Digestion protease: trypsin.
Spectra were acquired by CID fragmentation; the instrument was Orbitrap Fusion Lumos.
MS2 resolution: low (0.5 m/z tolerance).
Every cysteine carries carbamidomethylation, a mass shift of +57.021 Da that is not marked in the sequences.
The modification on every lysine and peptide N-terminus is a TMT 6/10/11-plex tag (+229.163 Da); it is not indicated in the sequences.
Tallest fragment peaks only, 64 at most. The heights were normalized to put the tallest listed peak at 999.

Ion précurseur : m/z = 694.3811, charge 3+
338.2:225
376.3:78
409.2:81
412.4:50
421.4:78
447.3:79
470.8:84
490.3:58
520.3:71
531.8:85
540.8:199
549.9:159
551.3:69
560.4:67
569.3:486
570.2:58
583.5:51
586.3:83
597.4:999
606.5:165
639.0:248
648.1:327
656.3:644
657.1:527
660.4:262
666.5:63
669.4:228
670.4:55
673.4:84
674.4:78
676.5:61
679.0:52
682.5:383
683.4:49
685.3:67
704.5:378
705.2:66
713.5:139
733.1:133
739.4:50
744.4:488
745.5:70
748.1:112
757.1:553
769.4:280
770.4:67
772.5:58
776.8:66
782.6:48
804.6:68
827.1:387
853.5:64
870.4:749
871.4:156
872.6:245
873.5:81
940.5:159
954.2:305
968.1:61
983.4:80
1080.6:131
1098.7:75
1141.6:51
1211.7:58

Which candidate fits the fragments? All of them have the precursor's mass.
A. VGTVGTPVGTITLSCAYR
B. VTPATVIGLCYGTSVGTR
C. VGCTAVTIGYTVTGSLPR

Option A. The number of matched b and y ions is 15 for A, 0 for B and 1 for C.

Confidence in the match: confident, 99%
Peak labels:
y2: 338.2
y3: 409.2
y4: 569.3
y5: 656.3
y6: 769.4
y7: 870.4
y8: 983.4
y10: 1141.6
y12++: 669.4
b4: 586.3
b6: 744.4
b8: 940.5
b8++: 470.8
b10: 1098.7
b10++: 549.9
b11: 1211.7
b11++: 606.5
b13++: 713.5
b14++: 757.1
b16++: 872.6
b17++: 954.2
y4-H2O: 551.3
y7-NH3: 853.5
y12-H2O++: 660.4
y14-H2O++: 739.4
b9-H2O++: 490.3
b10-H2O: 1080.6
b10-H2O++: 540.8
b11-H2O++: 597.4
b12-H2O++: 648.1
b13-H2O++: 704.5
b14-H2O++: 748.1
y4 isotope: 570.2
b6 isotope: 745.5
y6 isotope: 770.4
y7 isotope: 871.4